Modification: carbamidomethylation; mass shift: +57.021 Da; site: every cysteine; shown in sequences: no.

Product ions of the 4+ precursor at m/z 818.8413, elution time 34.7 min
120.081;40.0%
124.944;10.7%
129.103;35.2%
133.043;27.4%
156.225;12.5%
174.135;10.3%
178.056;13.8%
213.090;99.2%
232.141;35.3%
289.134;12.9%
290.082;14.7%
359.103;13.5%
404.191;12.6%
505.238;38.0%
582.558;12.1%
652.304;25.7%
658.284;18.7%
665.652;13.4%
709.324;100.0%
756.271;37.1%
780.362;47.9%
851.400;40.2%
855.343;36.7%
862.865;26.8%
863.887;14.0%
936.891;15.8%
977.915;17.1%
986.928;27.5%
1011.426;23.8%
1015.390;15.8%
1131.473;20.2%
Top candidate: HGCDTNAVCKPGQGNQFTCECAAGFTGDGR [good]
Molecular formula: C130H198N44O48S4 | Theoretical neutral mass: 3271.3288 Da | Precursor error: +2.2 ppm | Bonds covered: 12 of 29 | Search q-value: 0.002 | Residues whose order the peaks leave open: H1-A7, C9-Q16, F17-T18, C19-E20, G27-D28, G29-R30
Fragment annotation: {"232.14": "y2", "404.19": "y4", "505.24": "y5", "652.30": "y6", "709.32": "y7", "780.36": "y8", "851.40": "y9", "1011.43": "y10", "756.27": "b7", "855.34": "b8", "862.87": "b16(2+)", "986.93": "b18(2+)", "658.28": "b18(3+)", "1131.47": "b20(2+)", "977.92": "b18-H2O(2+)", "289.13": "internal-CK", "290.08": "internal-CE", "120.08": "imm. F", "133.04": "imm. C(cam)"}

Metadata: Taxonomy: Danio rerio. Experimental condition: material: gastrointestinal tract. Cleaved with trypsin. Run on Q Exactive HF, fragmented with HCD.